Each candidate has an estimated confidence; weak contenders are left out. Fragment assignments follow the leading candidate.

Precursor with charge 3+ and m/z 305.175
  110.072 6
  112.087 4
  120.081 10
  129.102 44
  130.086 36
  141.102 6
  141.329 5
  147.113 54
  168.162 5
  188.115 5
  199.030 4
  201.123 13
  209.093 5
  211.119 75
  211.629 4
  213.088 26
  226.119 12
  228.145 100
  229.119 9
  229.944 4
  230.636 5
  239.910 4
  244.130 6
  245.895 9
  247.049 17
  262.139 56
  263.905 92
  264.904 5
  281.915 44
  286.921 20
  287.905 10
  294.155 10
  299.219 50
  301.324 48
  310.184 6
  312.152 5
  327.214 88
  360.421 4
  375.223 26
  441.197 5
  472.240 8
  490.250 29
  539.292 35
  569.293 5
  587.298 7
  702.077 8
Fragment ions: 147.113 [y1 +K] | 262.139 [y2 +D] | 375.223 [y3 +L] | 188.115 [y3 2+] | 490.250 [y4 +D] | 587.298 [y5 +P] | 294.155 [y5 2+] | 228.145 [b2 +AR] | 327.214 [b3 +V] | 539.292 [b5 +PD] | 129.102 [y1-H2O] | 130.086 [y1-NH3] | 244.130 [y2-H2O] | 472.240 [y4-H2O] | 569.293 [y5-H2O] | 211.119 [b2-NH3] | 310.184 [b3-NH3] | 299.219 [a3] | 201.123 [internal-DL-CO] | 213.088 [internal-PD] | 229.119 [internal-DL] | 441.197 [internal-PDLD] | 112.087 [immonium R-NH3]
Match: ARVPDLDK, almost certain
Theoretical neutral mass: 912.5029 Da
Share of listed intensity explained: 68%
Backbone bonds with an ion: 6 of 7
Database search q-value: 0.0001
Protein match: Gamma-aminobutyric acid receptor-associated protein-like 1 (Gabarapl1, Q8R3R8)
Position in protein: 39-46

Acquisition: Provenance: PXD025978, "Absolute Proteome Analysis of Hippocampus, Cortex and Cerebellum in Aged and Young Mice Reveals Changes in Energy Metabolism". Sample source (organism): Mus musculus. The protease here was trypsin. Spectra were acquired by HCD fragmentation; the instrument was Q Exactive HF.